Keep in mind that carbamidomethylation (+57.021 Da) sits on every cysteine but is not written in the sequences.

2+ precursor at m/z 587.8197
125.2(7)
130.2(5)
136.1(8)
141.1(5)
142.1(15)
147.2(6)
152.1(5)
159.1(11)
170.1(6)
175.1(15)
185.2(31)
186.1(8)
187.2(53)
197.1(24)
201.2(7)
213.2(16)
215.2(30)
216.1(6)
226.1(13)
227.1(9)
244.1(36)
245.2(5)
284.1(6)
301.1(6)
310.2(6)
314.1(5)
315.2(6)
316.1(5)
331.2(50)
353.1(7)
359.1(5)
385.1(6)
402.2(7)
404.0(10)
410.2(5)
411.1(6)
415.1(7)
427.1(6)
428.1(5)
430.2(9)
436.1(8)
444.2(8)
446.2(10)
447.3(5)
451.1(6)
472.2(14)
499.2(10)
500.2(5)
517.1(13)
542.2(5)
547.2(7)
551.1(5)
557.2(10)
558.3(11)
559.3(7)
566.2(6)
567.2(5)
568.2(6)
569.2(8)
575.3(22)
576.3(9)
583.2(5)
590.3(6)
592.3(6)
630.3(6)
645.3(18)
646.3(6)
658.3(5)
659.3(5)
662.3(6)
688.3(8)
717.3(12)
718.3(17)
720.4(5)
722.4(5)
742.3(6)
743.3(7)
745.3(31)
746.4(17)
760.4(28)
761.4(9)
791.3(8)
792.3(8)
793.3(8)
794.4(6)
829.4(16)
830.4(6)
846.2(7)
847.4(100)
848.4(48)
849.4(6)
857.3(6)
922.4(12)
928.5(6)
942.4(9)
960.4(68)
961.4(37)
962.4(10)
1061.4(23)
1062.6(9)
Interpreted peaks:
147.2,y1
244.1,y2
331.2,y3
444.2,y4
558.3,y5
645.3,y6
760.4,y7
847.4,y8
960.4,y9
1061.4,y10
215.2,b2
226.1,y2-H2O
742.3,y7-H2O
829.4,y8-H2O
197.1,b2-H2O
310.2,b3-H2O
187.2,a2
646.3,y6 iso1
761.4,y7 iso1
848.4,y8 iso1
961.4,y9 iso1
1062.6,y10 iso1
Sequence: LTLSDSNISPK 0.99
Molecular formula: C50H87N13O19
Mass error: +0.6 ppm
Cleavages seen: 10 of 10
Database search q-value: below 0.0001
Protein: DUF4335 domain-containing protein (Tery_0310, Q119N7)
Species: Trichodesmium erythraeum
Order not shown by the fragments: none

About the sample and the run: The sample was taken from Trichodesmium erythraeum IMS101. Conditions of this sample: strain: IMS101. The proteins were cleaved with trypsin. Instrument for these spectra: Orbitrap Fusion. Low-resolution MS/MS; allow 0.5 m/z on fragment masses.